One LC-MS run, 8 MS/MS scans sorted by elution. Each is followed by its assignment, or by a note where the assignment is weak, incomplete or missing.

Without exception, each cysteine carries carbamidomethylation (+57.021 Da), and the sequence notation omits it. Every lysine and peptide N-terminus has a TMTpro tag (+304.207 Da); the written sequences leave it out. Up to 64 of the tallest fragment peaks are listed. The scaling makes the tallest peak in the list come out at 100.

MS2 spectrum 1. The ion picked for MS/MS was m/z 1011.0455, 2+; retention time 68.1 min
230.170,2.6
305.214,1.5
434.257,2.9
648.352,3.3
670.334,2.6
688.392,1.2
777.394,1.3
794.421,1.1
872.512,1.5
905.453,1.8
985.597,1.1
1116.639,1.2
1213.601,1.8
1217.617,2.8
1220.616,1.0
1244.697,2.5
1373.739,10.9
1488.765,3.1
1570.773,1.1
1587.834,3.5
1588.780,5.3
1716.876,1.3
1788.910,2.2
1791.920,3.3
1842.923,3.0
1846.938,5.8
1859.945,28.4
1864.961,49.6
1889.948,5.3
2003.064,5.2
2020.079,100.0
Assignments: none
Proposed peptide: unassigned

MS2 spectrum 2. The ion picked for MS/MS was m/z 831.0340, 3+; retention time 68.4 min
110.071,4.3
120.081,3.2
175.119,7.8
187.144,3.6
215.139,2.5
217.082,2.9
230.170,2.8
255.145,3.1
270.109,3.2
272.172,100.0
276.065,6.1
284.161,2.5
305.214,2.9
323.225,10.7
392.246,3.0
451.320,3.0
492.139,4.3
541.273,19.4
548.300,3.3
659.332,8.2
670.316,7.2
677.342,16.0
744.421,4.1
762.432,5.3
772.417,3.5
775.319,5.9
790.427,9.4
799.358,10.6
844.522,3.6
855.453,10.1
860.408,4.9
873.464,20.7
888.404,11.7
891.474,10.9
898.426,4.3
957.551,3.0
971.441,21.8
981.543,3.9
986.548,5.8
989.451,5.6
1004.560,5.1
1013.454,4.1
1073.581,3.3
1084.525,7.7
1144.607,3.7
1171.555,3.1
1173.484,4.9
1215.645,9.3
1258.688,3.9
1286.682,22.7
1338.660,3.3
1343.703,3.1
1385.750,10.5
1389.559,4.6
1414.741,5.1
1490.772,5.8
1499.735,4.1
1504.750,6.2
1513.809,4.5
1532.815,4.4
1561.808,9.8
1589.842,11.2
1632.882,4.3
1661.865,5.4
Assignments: 175.119 y1 +R | 272.172 y2 +P | 541.273 y5 +PGD | 670.316 y6 +E | 799.358 y7 +E | 898.426 y8 +V | 1013.454 y9 +D | 1173.484 y10 +C | 1389.559 y12 +SE | 392.246 b1 +S | 775.319 b4 +S(ph)SE | 888.404 b5 +I | 989.451 b6 +T | 255.145 y2-NH3 | 548.300 b3-H3PO4 | 677.342 b4-H3PO4 | 790.427 b5-H3PO4 | 891.474 b6-H3PO4 | 971.441 b6-H2O | 1004.560 b7-H3PO4 | 1084.525 b7-H2O | 1171.555 b8-H2O | 860.408 a5 | 187.144 int. IT-CO | 215.139 int. IT | 217.082 int. SE | 270.109 int. PGD | 276.065 int. CD | 492.139 int. SECD | 305.214 tag ion
Proposed peptide: SS(ph)SEITLSECDVEEPGDPR
Match confidence: about even
Runners-up: SSS(ph)EITLSECDVEEPGDPR [about even]
Source protein: Signal-induced proliferation-associated 1 like 3 (Sipa1l3, F1LYG2)

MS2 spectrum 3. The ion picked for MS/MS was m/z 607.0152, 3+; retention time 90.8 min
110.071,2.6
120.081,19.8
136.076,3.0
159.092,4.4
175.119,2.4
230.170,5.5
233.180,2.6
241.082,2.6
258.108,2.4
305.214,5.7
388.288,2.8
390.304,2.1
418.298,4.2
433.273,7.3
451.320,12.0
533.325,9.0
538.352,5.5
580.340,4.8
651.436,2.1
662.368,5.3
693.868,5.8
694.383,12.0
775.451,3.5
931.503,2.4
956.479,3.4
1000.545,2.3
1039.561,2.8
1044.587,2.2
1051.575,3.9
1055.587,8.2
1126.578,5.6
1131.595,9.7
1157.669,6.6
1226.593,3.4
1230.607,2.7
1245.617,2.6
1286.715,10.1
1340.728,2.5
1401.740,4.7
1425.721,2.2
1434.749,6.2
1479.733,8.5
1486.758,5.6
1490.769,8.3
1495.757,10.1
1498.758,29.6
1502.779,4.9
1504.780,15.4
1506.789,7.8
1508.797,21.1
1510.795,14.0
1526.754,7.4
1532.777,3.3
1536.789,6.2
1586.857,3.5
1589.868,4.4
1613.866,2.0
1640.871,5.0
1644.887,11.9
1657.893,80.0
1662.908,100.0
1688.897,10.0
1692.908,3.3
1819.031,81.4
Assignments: 451.320 y1 +K | 651.436 y3 +TV | 931.503 y5 +EE(na) | 1044.587 y6 +I | 1157.669 y7 +L | 1286.715 y8 +E | 1401.740 y9 +D | 418.298 b1 +I | 533.325 b2 +D | 662.368 b3 +E | 775.451 b4 +L | 390.304 a1 | 1819.031 precursor | 305.214 tag ion
Proposed peptide: IDELIEETVK, carrying a sodium ion in place of a proton (+21.982 Da) at an undetermined site
Match confidence: about even

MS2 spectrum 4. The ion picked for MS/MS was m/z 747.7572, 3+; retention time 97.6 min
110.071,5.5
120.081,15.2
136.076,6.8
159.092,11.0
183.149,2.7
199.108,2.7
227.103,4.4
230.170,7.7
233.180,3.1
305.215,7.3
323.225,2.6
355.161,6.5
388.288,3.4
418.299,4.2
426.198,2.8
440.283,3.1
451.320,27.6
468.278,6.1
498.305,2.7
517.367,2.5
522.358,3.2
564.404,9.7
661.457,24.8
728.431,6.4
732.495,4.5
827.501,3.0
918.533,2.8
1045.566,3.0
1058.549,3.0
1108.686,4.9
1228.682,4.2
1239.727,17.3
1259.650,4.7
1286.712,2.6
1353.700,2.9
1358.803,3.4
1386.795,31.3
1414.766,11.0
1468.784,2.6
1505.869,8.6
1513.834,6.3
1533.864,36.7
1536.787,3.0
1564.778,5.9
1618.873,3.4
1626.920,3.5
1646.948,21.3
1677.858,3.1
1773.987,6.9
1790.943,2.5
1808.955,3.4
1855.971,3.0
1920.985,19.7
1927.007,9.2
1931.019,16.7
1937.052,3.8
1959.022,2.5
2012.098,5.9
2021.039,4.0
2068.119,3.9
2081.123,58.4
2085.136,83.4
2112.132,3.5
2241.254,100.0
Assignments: 451.320 y1 +K | 564.404 y2 +L | 1045.566 y6 | 1286.712 y9 +GAI | 1414.766 y11 +GA | 1513.834 y12 +V | 1626.920 y13 +L | 1773.987 y14 +F | 468.278 b1 +Y | 728.431 b3 +FL | 827.501 b4 +V | 1564.778 b12 | 1677.858 b13 +L | 1790.943 b14 +L | 440.283 a1 | 1536.787 a12 | 2241.254 precursor | 120.081 F immonium | 136.076 Y immonium | 305.215 tag ion
Proposed peptide: YFLVGAGAIGCELLK with a sodium ion in place of a proton (+21.982 Da) (unlocalised)
Match confidence: highly likely

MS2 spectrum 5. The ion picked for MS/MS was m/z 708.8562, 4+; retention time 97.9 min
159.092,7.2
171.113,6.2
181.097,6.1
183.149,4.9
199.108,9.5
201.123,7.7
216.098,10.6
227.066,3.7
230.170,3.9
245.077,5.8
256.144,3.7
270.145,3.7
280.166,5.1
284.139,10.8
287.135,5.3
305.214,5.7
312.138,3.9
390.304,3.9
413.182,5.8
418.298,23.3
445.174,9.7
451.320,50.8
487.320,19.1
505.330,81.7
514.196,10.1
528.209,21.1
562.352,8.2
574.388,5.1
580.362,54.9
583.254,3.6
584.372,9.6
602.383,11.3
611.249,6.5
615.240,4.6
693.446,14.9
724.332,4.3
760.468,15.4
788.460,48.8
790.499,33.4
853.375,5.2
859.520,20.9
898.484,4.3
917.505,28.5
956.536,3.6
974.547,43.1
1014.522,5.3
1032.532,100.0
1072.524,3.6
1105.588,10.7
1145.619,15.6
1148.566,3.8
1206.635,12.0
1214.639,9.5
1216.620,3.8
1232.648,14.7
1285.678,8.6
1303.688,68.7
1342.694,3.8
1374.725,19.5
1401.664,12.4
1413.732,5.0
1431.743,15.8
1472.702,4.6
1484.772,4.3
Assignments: 451.320 y1 +K | 580.362 y2 +E | 693.446 y3 +L | 790.499 y4 +P | 1072.524 y6 +DS(ph) | 1401.664 y9 +PTM | 1472.702 y10 +A | 418.298 b1 +L | 505.330 b2 +S | 602.383 b3 +P | 788.460 b4 +W | 917.505 b5 +E | 1032.532 b6 +D | 1145.619 b7 +L | 1232.648 b8 +S | 1431.743 b10 +QA | 562.352 y2-H2O | 859.520 y5-H3PO4 | 974.547 y6-H3PO4 | 1105.588 y7-H3PO4 | 1206.635 y8-H3PO4 | 1303.688 y9-H3PO4 | 1374.725 y10-H3PO4 | 487.320 b2-H2O | 584.372 b3-H2O | 1014.522 b6-H2O | 1214.639 b8-H2O | 1342.694 b9-H2O | 1413.732 b10-H2O | 390.304 a1 | 574.388 a3 | 760.468 a4 | 171.113 int. PT-CO | 181.097 int. PT-H2O | 199.108 int. PT | 201.123 int. LS | 216.098 int. SQ | 227.066 int. ED-H2O | 245.077 int. ED | 256.144 int. PW-CO | 270.145 int. APT | 284.139 int. PW | 287.135 int. SQA | 413.182 int. PWE | 445.174 int. PTMD | 528.209 int. PWED | 159.092 W immonium | 305.214 tag ion
Proposed peptide: LSPWEDLSQAPTMDS(ph)PLEK
Match confidence: almost certain
Modifications: phosphorylation on S15
Calculated monoisotopic mass: 2831.3950 Da
Share of listed intensity explained: 92%
Source protein: Phospholipid phosphatase-related protein type 2 (Plppr2, Q6W5G4)
Order not shown by the fragments: P11-M13, D14-S15

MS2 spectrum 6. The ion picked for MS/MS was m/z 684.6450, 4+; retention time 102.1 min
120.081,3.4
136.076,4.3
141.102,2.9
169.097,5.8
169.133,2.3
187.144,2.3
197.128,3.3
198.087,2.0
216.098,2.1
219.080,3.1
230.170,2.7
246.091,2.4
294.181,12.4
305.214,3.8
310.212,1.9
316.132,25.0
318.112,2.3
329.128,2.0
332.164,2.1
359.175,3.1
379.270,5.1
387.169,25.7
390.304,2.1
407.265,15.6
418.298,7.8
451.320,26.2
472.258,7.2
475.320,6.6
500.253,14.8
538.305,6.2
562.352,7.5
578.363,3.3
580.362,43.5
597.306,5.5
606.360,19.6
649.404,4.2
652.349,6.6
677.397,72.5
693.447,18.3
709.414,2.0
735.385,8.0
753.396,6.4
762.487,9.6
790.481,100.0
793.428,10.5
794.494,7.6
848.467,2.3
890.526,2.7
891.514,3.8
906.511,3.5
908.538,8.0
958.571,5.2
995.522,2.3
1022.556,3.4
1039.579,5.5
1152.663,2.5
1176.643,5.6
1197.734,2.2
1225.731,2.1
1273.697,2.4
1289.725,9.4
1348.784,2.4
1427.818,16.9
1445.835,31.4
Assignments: 451.320 y1 +K | 580.362 y2 +E | 693.447 y3 +L | 794.494 y4 +T | 908.538 y5 +N | 1039.579 y6 +M | 1152.663 y7 +I | 1348.784 y9 +PV | 1445.835 y10 +P | 418.298 b1 +I | 475.320 b2 +G | 606.360 b3 +M | 677.397 b4 +A | 790.481 b5 +I | 958.571 b7 +PA | 1176.643 b9 +M(ox)A | 1289.725 b10 +I | 562.352 y2-H2O | 890.526 y5-H2O | 891.514 y5-NH3 | 1022.556 y6-NH3 | 1427.818 y10-H2O | 1225.731 b10-CH4SO | 390.304 a1 | 578.363 a3 | 649.404 a4 | 762.487 a5 | 141.102 int. PA-CO | 169.097 int. PA | 169.133 int. PV-CO | 197.128 int. PV | 198.087 int. NT-H2O | 216.098 int. NT | 219.080 int. AM(ox) | 246.091 int. MN | 294.181 int. PPV | 310.212 int. PVI | 316.132 int. PAM(ox) | 332.164 int. M(ox)AI | 359.175 int. IMN | 387.169 int. PAM(ox)A | 407.265 int. IPPV | 500.253 int. PAM(ox)AI | 538.305 int. PPVIM | 597.306 int. PAM(ox)AIP | 652.349 int. PPVIMN | 305.214 tag ion
Proposed peptide: IGMAIPAM(ox)AIPPVIMNTLEK selected as M+1
Match confidence: almost certain
Modifications: oxidation on M8
Calculated monoisotopic mass: 2733.5492 Da
Share of listed intensity explained: 89%
Source protein: Sideroflexin-3 (Sfxn3, Q9JHY2)
Order not shown by the fragments: P6-A7, M8-A9, P12-V13

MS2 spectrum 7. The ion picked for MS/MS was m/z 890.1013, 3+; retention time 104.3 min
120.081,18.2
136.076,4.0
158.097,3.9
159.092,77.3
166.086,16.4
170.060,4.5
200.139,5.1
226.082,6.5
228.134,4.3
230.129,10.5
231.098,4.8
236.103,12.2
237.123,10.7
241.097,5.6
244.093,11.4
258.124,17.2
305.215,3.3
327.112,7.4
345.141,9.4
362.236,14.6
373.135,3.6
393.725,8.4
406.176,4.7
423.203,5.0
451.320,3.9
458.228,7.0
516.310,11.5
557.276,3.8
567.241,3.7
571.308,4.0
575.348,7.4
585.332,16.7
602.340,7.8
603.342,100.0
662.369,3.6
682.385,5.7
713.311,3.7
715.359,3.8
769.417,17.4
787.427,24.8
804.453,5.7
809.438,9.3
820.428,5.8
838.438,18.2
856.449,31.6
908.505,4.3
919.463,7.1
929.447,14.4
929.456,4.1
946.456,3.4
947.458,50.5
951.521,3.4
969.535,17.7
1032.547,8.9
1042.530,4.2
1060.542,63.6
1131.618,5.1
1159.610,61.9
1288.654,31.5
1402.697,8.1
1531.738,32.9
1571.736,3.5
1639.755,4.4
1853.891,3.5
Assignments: 166.086 y1 +F | 237.123 y2 +A | 423.203 y3 +W | 362.236 b1 +G | 516.310 b3 +PG | 603.342 b4 +S | 787.427 b6 +PS | 947.458 b7 +C | 1060.542 b8 +L | 1159.610 b9 +V | 1288.654 b10 +E | 1402.697 b11 +N | 1531.738 b12 +E | 585.332 b4-H2O | 682.385 b5-H2O | 769.417 b6-H2O | 929.447 b7-H2O | 1042.530 b8-H2O | 1571.736 b13-NH3 | 575.348 a4 | 919.463 a7 | 1032.547 a8 | 1131.618 a9 | 200.139 int. NI-CO | 226.082 int. EN-H2O | 228.134 int. NI | 230.129 int. WA-CO | 231.098 int. TE | 244.093 int. EN | 258.124 int. WA | 345.141 int. TEN | 373.135 int. ENE | 458.228 int. LTEN | 557.276 int. PSCLV | 120.081 F immonium | 159.092 W immonium | 305.215 tag ion
Proposed peptide: GPGSPSCLVENEGSLTENIWAF
Match confidence: almost certain
Modifications: only the fixed ones
Calculated monoisotopic mass: 2667.2811 Da
Share of listed intensity explained: 79%
Source protein: SH2 domain containing 5 (Sh2d5, A0A096MJD8)
Termini: one end was not made by the enzyme
Order not shown by the fragments: P2-G3, P5-S6, G13-I19

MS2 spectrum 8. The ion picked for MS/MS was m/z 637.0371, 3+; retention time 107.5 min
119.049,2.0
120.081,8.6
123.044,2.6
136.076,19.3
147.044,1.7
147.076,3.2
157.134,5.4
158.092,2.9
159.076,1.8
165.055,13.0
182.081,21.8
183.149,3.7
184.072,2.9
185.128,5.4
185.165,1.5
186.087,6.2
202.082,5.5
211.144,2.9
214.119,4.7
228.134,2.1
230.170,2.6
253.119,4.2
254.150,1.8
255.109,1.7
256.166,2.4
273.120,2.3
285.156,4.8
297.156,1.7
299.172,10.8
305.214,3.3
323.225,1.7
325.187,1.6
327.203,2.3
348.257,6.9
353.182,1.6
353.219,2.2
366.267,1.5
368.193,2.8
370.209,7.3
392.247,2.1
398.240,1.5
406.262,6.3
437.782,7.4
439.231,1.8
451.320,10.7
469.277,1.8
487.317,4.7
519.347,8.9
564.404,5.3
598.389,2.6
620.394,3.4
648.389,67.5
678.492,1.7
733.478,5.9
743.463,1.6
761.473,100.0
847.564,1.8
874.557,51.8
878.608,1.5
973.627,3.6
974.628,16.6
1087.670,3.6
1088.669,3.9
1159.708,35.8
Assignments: 182.081 y1 +Y | 253.119 y2 +A | 406.262 b1 +T | 519.347 b2 +L | 648.389 b3 +E | 761.473 b4 +L | 874.557 b5 +L | 973.627 b6 +V | 1087.670 b7 +N | 743.463 b4-H2O | 620.394 a3 | 733.478 a4 | 157.134 int. AI-CO | 158.092 int. NA-CO | 159.076 int. SA | 184.072 int. NS-H2O | 185.128 int. AI | 186.087 int. NA | 202.082 int. NS | 214.119 int. VN | 228.134 int. IN | 255.109 int. NSA-H2O | 256.166 int. AIA | 273.120 int. NSA | 285.156 int. VNA | 299.172 int. NAI | 327.203 int. LVN | 370.209 int. NAIA | 398.240 int. LVNA | 136.076 Y immonium | 305.214 tag ion | 1088.669 b7 13C
Proposed peptide: TLELLVNAIAINSAY
Match confidence: almost certain
Modifications: only the fixed ones
Calculated monoisotopic mass: 1908.0893 Da
Share of listed intensity explained: 70%
Source protein: Plasma membrane calcium-transporting ATPase 2 (Atp2b2, P11506)
Termini: one end was not made by the enzyme
Order not shown by the fragments: A8-S13

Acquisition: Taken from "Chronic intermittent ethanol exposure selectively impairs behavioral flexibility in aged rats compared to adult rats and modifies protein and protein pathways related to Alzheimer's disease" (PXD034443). The sample derives from Rattus norvegicus. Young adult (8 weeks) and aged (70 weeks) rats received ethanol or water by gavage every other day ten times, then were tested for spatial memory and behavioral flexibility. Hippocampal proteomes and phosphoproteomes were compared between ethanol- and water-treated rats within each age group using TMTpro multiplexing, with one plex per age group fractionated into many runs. Recorded for this sample: material: hippocampus; time: young adult (8 weeks old at start); tmt mix: ethanol gavage and water gavage rats; fraction: 20. Enzyme: trypsin. Instrument = Q Exactive HF.